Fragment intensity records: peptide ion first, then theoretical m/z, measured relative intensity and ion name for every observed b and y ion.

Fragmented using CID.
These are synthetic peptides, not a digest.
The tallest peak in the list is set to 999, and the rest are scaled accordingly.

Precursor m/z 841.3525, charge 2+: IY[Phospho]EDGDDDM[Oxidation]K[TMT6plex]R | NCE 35
(541.261,999) (y7++)
(679.412,290) (y3+)
(794.439,270) (y4+)
(598.774,260) (y8++)
(909.466,260) (y5+)
(601.191,250) (b4+)
(532.377,230) (y2+)
(773.239,190) (b6+)
(1081.515,190) (y7+)
(455.237,170) (y5++)
(663.296,150) (y9++)
(888.266,150) (b7+)
(1003.293,130) (b8+)
(784.810,120) (y10++)
(357.121,90) (b2+)
(486.164,70) (b3+)
(1507.586,50) (b10+)
(754.297,40) (b10++)
(512.750,20) (y6++)
(658.212,20) (b5+)
(1024.493,20) (y6+)
(1196.542,20) (y8+)

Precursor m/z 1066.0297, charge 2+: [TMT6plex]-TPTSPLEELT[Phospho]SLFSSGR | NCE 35
(753.389,999) (y7+)
(1047.487,949) (y9+)
(934.403,699) (y8+)
(955.530,440) (b7+)
(1703.789,430) (y15+)
(1197.656,420) (b9+)
(826.487,350) (b6+)
(588.768,270) (y10++)
(900.924,270) (y16++)
(1800.842,270) (y16+)
(616.350,250) (b4+)
(1084.572,240) (b8+)
(331.218,200) (b1+)
(666.357,190) (y6+)
(529.318,180) (b3+)
(1418.656,150) (y12+)
(553.273,140) (y5+)
(709.832,140) (y12++)
(801.874,140) (y14++)
(1515.709,140) (y13+)
(713.403,130) (b5+)
(1602.741,130) (y14+)
(852.398,110) (y15++)
(1956.940,90) (b16+)
(406.204,80) (y4+)
(758.358,80) (y13++)
(428.271,70) (b2+)
(1176.530,70) (y10+)
(524.247,60) (y9++)
(1725.855,60) (b13+)
(653.290,50) (y11++)
(1305.572,50) (y11+)
(1465.703,50) (b11+)
(1578.786,30) (b12+)
(1899.919,30) (b15+)
(1378.670,20) (b10+)
(1812.887,20) (b14+)
(319.172,10) (y3+)
(467.705,10) (y8++)

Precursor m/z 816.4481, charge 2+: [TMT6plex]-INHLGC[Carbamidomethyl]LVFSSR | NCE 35
(925.456,999) (y8+)
(1289.642,836) (y11+)
(1038.540,630) (y9+)
(594.356,597) (b3+)
(707.440,489) (b4+)
(1175.599,402) (y10+)
(343.254,358) (b1+)
(457.297,348) (b2+)
(568.826,337) (b8++)
(519.292,326) (b7++)
(1136.645,326) (b8+)
(708.404,304) (y6+)
(729.392,271) (b11++)
(595.320,250) (y5+)
(642.360,250) (b9++)
(1457.777,250) (b11+)
(764.462,217) (b5+)
(496.251,206) (y4+)
(1037.576,195) (b7+)
(462.750,185) (b6++)
(645.325,185) (y11++)
(463.232,163) (y8++)
(868.435,163) (y7+)
(685.876,98) (b10++)
(1283.713,98) (b9+)
(588.303,76) (y10++)
(924.492,76) (b6+)
(349.183,65) (y3+)
(519.774,43) (y9++)
(1370.745,33) (b10+)
(434.721,22) (y7++)
(262.151,11) (y2+)

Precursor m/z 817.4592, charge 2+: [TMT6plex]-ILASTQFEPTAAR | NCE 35
(1119.625,999) (b8+)
(515.294,939) (y5+)
(1178.580,579) (y11+)
(1291.664,529) (y12+)
(1107.543,500) (y10+)
(343.254,480) (b1+)
(456.338,470) (b2+)
(527.375,440) (b3+)
(843.514,280) (b6+)
(1020.511,230) (y9+)
(791.405,220) (y7+)
(614.407,210) (b4+)
(990.582,210) (b7+)
(715.455,150) (b5+)
(644.336,140) (y6+)
(919.463,140) (y8+)
(1459.799,80) (b12+)
(1317.725,30) (b10+)
(317.193,20) (y3+)
(418.241,20) (y4+)
(646.336,20) (y12++)
(1388.762,20) (b11+)
(1216.677,10) (b9+)

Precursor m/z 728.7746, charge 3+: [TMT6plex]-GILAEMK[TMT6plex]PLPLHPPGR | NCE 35
(601.373,999) (b7++)
(880.039,809) (b12++)
(983.578,629) (y9+)
(706.441,619) (b9++)
(811.509,460) (b11++)
(426.246,440) (y4+)
(713.440,430) (b5+)
(773.442,370) (y7+)
(893.024,190) (y14++)
(1005.602,170) (b15++)
(670.922,150) (y10++)
(736.442,140) (y11++)
(836.482,140) (y13++)
(513.360,120) (b3+)
(563.305,120) (y5+)
(584.397,120) (b4+)
(649.899,120) (b8++)
(676.389,120) (y6+)
(400.276,110) (b2+)
(977.092,100) (b14++)
(800.963,80) (y12++)
(844.480,80) (b6+)
(287.192,70) (b1+)
(949.566,60) (y15++)
(754.967,40) (b10++)
(928.565,40) (b13++)
(1201.738,40) (b7+)
(1411.875,40) (b9+)
(329.193,30) (y3+)
(886.526,30) (y8+)
(1298.791,30) (b8+)
(492.293,20) (y9++)
(1600.919,20) (y12+)
(387.224,10) (y7++)
(1622.012,10) (b11+)

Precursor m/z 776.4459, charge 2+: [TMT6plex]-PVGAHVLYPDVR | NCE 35
(1278.704,999) (b10+)
(274.187,579) (y2+)
(1066.625,340) (b8+)
(903.561,280) (b7+)
(691.409,200) (b5+)
(790.477,180) (b6+)
(554.350,130) (b4+)
(762.414,130) (y6+)
(1126.600,130) (y10+)
(998.542,100) (y8+)
(649.330,80) (y5+)
(426.291,70) (b2+)
(486.267,70) (y4+)
(861.483,70) (y7+)
(483.313,60) (b3+)
(1069.579,50) (y9+)
(1377.773,50) (b11+)
(452.284,40) (b7++)
(395.742,30) (b6++)
(639.856,30) (b10++)
(689.390,30) (b11++)
(533.816,20) (b8++)
(1225.669,20) (y11+)

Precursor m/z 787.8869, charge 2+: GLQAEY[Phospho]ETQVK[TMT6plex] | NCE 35
(376.276,999) (y1+)
(475.344,769) (y2+)
(1199.498,609) (b10+)
(1100.430,509) (b9+)
(702.834,260) (y9++)
(1076.523,260) (y6+)
(704.450,230) (y4+)
(742.281,220) (b6+)
(603.403,190) (y3+)
(833.493,180) (y5+)
(1276.602,180) (y8+)
(972.371,140) (b8+)
(759.376,100) (y10++)
(871.323,100) (b7+)
(638.805,80) (y8++)
(1205.565,70) (y7+)
(499.251,60) (b5+)
(299.171,50) (b3+)
(370.208,30) (b4+)
(538.765,20) (y6++)

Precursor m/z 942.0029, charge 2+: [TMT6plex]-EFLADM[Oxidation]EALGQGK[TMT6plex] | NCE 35
(805.429,999) (b5+)
(618.377,444) (y4+)
(1078.576,444) (y8+)
(619.365,333) (b3+)
(802.498,333) (y6+)
(1265.629,333) (b9+)
(433.297,222) (y2+)
(506.281,222) (b2+)
(690.402,222) (b4+)
(731.461,222) (y5+)
(1193.603,222) (y9+)
(1264.641,222) (y10+)
(359.213,111) (b1+)
(376.276,111) (y1+)
(1081.507,111) (b7+)
(1152.544,111) (b8+)
(1524.793,111) (y12+)

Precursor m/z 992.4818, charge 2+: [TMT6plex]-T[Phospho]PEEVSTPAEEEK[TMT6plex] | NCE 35
(1573.779,999) (y12+)
(952.423,769) (b6+)
(411.184,629) (b1+)
(931.493,629) (y6+)
(1119.573,370) (y8+)
(865.391,290) (b5+)
(1218.641,270) (y9+)
(766.322,220) (b4+)
(1032.541,160) (y7+)
(634.361,140) (y3+)
(1347.684,140) (y10+)
(637.280,120) (b3+)
(376.276,110) (y1+)
(505.318,110) (y2+)
(763.404,70) (y4+)
(1608.688,60) (b12+)
(787.393,40) (y12++)
(1221.560,40) (b9+)
(1350.603,40) (b10+)
(1479.645,40) (b11+)
(834.441,30) (y5+)
(738.867,20) (y11++)
(1053.470,20) (b7+)

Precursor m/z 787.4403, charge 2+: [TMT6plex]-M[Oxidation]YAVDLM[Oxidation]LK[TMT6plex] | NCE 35
(749.479,999) (y4+)
(825.401,764) (b5+)
(710.374,294) (b4+)
(864.506,294) (y5+)
(1198.605,294) (b8+)
(376.276,235) (y1+)
(1197.675,235) (y8+)
(489.360,176) (y2+)
(636.395,176) (y3+)
(963.575,176) (y6+)
(377.206,118) (b1+)
(540.269,118) (b2+)
(611.306,118) (b3+)
(1034.612,118) (y7+)
(1085.521,118) (b7+)
(938.485,59) (b6+)

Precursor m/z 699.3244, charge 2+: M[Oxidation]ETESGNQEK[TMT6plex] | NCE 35
(891.473,999) (y6+)
(505.318,989) (y2+)
(376.276,809) (y1+)
(804.441,569) (y5+)
(633.377,500) (y3+)
(1121.564,410) (y8+)
(510.762,310) (y7++)
(1020.516,300) (y7+)
(1022.373,230) (b9+)
(594.208,220) (b5+)
(651.229,200) (b6+)
(747.420,200) (y4+)
(277.085,180) (b2+)
(378.133,180) (b3+)
(561.285,180) (y8++)
(507.176,170) (b4+)
(893.331,160) (b8+)
(625.807,120) (y9++)
(765.272,110) (b7+)
(446.240,80) (y6++)
(402.724,70) (y5++)
(1250.606,50) (y9+)

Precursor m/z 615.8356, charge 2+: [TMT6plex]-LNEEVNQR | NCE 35
(715.382,999) (b4+)
(516.289,599) (y4+)
(814.451,579) (b5+)
(888.417,559) (y7+)
(586.340,480) (b3+)
(645.331,410) (y5+)
(1056.552,310) (b7+)
(928.494,300) (b6+)
(343.254,240) (b1+)
(457.297,180) (b2+)
(774.374,110) (y6+)
(417.220,60) (y3+)
(175.119,40) (y1+)
(303.178,40) (y2+)
(323.169,30) (y5++)

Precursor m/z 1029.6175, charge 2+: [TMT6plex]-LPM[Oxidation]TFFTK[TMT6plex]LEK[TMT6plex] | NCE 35
(858.494,999) (y10++)
(1715.981,361) (y10+)
(343.254,250) (b1+)
(975.660,222) (y4+)
(841.983,194) (b10++)
(376.276,166) (y1+)
(982.527,111) (b6+)
(1223.776,111) (y6+)
(1618.928,97) (y9+)
(618.402,83) (y3+)
(1076.708,83) (y5+)
(1682.959,83) (b10+)
(505.318,69) (y2+)
(1370.845,69) (y7+)
(809.968,55) (y9++)
(1471.892,55) (y8+)
(685.926,42) (y7++)
(688.390,42) (b4+)
(736.450,42) (y8++)
(835.459,42) (b5+)
(1553.917,42) (b9+)
(587.342,28) (b3+)
(777.462,28) (b9++)
(1083.575,28) (b7+)
(1440.833,28) (b8+)